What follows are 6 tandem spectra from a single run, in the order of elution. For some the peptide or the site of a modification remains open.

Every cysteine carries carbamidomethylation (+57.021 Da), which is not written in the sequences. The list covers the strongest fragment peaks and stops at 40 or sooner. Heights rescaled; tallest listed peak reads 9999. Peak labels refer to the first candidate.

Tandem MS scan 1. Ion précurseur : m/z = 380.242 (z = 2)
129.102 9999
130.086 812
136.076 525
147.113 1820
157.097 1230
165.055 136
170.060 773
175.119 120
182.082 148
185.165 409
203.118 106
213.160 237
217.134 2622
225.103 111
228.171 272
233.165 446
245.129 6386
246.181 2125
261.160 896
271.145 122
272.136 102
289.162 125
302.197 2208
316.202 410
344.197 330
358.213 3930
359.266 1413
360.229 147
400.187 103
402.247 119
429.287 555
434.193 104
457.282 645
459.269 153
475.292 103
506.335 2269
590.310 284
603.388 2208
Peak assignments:
ion	m/z
y1 +K	147.113
y2 +V	246.181
y3 +I	359.266
y4 +F	506.335
y5 +P	603.388
y5++	302.197
b2 +GV	157.097
y1-NH3	130.086
y2-H2O	228.171
a2	129.102
int(IV-CO)	185.165
int(IV)	213.160
int(PF-CO)	217.134
int(FI-CO)	233.165
int(PF)	245.129
int(FI)	261.160
int(VPF)	344.197
int(PFI)	358.213
int(FIV)	360.229
int(VPFI)	457.282
Peptide call: GVPFIVK
Assignment confidence: fairly high
Mods: none
Chemical formula: C38H62N8O8
Species: Sulfurospirillum multivorans

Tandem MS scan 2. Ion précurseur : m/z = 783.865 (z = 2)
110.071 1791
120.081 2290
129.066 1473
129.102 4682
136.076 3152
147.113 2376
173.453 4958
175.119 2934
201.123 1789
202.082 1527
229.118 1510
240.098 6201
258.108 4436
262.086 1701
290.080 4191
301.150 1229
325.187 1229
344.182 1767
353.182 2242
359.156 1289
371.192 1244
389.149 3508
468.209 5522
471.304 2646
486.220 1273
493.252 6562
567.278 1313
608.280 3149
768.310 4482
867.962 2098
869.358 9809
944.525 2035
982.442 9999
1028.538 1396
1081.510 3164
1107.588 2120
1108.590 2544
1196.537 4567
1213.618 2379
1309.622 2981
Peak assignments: no ion series assigned
Peptide call: no peptide assigned

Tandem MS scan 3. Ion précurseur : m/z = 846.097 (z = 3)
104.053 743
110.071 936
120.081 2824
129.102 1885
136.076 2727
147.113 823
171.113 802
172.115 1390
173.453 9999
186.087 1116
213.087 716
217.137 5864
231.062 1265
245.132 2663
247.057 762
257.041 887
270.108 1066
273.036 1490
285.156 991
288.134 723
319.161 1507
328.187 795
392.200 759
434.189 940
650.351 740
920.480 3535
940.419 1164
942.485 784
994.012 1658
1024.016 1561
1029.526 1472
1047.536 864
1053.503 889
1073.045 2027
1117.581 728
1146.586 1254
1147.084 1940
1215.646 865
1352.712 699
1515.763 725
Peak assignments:
ion	m/z
y1 +K	147.113
y3 +GD	319.161
y4 +D	434.189
y11	1215.646
y12 +H	1352.712
y13 +Y	1515.763
y16++ +PNL	920.480
y17++ +F	994.012
y18++ +A	1029.526
y19++ +S	1073.045
y20++ +F	1146.586
b2 +ML	245.132
b3 +F	392.200
y1-H2O	129.102
a2	217.137
int(DIV)	328.187
immonium M	104.053
immonium H	110.071
immonium F	120.081
immonium Y	136.076
y20++ iso1	1147.084
Peptide call: MLFSAFPNLYHVIEDIVIDGDK
Assignment confidence: high
Mods: none
Chemical formula: C118H178N26O34S
Species: Sulfurospirillum multivorans

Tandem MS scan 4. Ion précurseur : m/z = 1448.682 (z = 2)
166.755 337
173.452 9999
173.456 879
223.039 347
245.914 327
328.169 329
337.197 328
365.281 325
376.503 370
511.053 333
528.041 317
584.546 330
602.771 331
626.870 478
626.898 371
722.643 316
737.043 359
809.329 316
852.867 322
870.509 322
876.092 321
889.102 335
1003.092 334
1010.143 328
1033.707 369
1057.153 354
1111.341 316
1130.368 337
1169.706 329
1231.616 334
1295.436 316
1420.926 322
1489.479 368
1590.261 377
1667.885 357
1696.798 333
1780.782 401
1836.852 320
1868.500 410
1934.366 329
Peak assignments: no ion series assigned
Peptide call: no confident match

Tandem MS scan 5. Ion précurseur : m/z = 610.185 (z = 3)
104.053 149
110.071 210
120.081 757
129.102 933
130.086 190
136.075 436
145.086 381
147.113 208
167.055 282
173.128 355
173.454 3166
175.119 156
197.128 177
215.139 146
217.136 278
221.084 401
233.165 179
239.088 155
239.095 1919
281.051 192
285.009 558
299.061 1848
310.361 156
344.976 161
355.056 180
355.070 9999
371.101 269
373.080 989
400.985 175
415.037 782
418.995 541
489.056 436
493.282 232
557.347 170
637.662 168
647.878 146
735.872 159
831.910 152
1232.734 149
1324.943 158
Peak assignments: no ion series assigned
Peptide call: no confident match

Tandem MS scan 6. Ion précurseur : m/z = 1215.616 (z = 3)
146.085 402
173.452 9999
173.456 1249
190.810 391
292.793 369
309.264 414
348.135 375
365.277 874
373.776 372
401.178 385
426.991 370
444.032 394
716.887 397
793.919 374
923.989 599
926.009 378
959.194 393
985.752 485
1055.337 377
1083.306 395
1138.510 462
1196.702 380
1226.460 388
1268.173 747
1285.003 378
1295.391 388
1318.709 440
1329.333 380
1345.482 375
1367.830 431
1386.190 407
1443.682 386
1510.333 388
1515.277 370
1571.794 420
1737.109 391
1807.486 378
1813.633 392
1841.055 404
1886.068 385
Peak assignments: no ion series assigned
Peptide call: none found

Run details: Organisms in this study: Sulfurospirillum multivorans and Sulfurospirillum cavolei NBRC 109482. Sample details: material: cells; extract: crude extract, short SDS gel cleanup. enzyme=trypsin. Note that the data were acquired on Orbitrap Fusion with HCD fragmentation.